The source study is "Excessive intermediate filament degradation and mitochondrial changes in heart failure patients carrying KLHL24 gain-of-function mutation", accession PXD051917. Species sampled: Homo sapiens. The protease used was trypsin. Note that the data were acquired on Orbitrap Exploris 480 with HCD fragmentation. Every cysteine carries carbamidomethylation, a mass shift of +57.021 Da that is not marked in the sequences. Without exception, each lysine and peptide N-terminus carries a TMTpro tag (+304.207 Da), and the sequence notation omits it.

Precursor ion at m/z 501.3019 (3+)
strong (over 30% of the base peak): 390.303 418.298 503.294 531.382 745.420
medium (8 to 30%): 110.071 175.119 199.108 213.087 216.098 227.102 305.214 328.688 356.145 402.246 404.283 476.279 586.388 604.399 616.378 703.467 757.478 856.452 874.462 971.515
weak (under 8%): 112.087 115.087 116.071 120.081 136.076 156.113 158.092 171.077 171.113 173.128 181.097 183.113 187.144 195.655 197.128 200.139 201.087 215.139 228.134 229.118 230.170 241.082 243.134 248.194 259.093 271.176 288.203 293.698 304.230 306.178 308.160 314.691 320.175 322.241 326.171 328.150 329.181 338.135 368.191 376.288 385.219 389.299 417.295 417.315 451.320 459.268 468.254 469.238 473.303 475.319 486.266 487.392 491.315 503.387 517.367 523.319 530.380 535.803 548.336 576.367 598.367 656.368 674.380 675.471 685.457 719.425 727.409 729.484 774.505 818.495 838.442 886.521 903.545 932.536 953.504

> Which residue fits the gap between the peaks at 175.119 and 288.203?
Taking the difference yields 113.084, in agreement with leucine or isoleucine (L/I), residue mass 113.084.

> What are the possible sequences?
{"ILPEEITNLR": "firm"}

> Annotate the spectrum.
112.09 immonium R-NH3 | 158.09 y1-NH3 | 175.12 y1 | 187.14 internal IT-CO | 197.13 internal IT-H2O | 199.11 internal PE-CO | 200.14 internal NL-CO | 215.14 internal IT | 216.10 internal TN | 227.10 internal PE | 228.13 internal NL | 241.08 internal EE-H2O | 243.13 internal EI | 259.09 internal EE | 271.18 y2-NH3 | 288.20 y2 | 305.21 whole tag | 329.18 internal ITN | 338.14 internal PEE-H2O | 356.15 internal PEE | 385.22 y3-NH3 | 390.30 a1 | 402.25 y3 | 418.30 b1 | 486.27 y8^2 | 503.29 y4 | 503.39 a2 | 531.38 b2 | 598.37 y5-H2O | 616.38 y5 | 727.41 y6-H2O | 729.48 a4 | 745.42 y6 | 757.48 b4 | 856.45 y7-H2O | 874.46 y7 | 886.52 b5 | 953.50 y8-H2O | 971.52 y8